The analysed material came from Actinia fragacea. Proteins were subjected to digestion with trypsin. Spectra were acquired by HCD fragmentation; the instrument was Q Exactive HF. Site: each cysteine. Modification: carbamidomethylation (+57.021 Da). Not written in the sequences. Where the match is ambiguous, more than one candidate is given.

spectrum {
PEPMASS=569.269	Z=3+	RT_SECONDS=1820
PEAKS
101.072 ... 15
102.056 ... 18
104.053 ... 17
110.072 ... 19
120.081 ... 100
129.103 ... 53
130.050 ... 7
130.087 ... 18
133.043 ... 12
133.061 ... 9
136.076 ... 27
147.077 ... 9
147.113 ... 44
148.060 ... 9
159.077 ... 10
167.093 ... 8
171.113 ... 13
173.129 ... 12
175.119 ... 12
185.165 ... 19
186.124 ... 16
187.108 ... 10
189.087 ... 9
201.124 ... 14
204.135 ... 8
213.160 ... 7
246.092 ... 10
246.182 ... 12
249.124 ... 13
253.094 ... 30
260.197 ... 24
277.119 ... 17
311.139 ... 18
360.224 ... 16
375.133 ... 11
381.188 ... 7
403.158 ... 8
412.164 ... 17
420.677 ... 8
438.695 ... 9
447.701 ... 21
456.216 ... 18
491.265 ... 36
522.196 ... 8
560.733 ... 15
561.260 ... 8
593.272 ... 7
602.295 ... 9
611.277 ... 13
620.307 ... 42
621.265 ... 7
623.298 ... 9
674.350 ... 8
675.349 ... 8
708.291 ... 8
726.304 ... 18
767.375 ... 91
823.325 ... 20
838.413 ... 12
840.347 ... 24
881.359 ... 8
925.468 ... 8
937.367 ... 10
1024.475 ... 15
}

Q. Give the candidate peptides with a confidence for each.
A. DHKTEDNVFEMNVK (very strong)

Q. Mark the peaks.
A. {"120.081": "F immonium", "767.375": "y6", "129.103": "y1-H2O", "147.113": "y1", "620.307": "y5", "491.265": "y4", "253.094": "b2", "840.347": "b7", "823.325": "b7-NH3", "110.072": "H immonium", "102.056": "E immonium", "726.304": "b6", "130.087": "y1-NH3", "277.119": "int. FE", "104.053": "M immonium", "412.164": "b7-NH3²⁺", "360.224": "y3", "611.277": "b5", "249.124": "int. FE-CO", "246.182": "y2", "375.133": "int. EMN", "246.092": "int. MN", "602.295": "y5-H2O", "420.677": "b7²⁺", "708.291": "b6-H2O", "381.188": "b3", "593.272": "b5-H2O"}

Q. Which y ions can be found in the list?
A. y1, y2, y3, y4, y5 and y6.

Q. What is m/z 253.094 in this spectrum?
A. Peak at m/z 253.094, assigned b2: the first 2 residues (DH), charge 1+.

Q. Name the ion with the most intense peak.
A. You are looking at F immonium at m/z 120.081, which corresponds to the immonium ion of phenylalanine.

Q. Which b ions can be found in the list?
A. b2, b3, b5, b6 and b7.